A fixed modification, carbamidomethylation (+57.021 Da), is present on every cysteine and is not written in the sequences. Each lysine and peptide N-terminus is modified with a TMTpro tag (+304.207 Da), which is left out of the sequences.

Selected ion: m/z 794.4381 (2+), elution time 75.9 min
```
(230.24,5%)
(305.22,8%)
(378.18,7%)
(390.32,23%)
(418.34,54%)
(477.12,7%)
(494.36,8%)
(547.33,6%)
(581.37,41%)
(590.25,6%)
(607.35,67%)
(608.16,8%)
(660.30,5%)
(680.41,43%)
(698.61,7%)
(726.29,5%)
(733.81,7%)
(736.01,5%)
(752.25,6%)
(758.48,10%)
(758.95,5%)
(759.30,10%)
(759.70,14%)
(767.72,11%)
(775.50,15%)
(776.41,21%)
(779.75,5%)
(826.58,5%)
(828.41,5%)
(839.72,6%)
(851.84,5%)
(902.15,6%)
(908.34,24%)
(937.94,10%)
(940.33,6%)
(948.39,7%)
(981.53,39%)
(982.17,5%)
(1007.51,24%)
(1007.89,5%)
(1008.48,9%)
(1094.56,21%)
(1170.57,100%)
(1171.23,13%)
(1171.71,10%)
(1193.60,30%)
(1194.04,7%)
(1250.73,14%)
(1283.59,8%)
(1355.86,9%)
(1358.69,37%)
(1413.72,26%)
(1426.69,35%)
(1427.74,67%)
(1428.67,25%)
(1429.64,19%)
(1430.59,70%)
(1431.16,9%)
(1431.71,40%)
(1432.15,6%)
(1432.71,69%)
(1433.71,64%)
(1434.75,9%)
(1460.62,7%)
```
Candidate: LYVDGELVGYR [99%]
Monoisotopic mass: 1586.8629 Da | Share of listed intensity explained: 45% | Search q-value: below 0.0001 | Precursor neutral mass: 1586.862 Da | Order not fixed by the main ion series: D4-E6
Matched peaks: y4 494.36, y5 607.35, y8 908.34, y9 1007.51, y10 1170.57, b1 418.34, b2 581.37, b3 680.41, b6 981.53, b7 1094.56, b8 1193.60, b9 1250.73, b10 1413.72, y3-NH3 378.18, y5-NH3 590.25, y7-H2O 775.50, y7-NH3 776.41, a1 390.32, y5 iso1 608.16

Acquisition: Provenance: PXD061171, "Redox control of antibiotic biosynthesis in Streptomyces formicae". The sample was obtained from Streptomyces formicae. Recorded for this sample: material: whole-cell biomass; medium: SFM agar; time: 5 days growth. The peptides come from proteins digested with trypsin. Acquisition details: instrument Orbitrap Eclipse, fragmentation CID. Fragment m/z values are accurate only to about 0.5.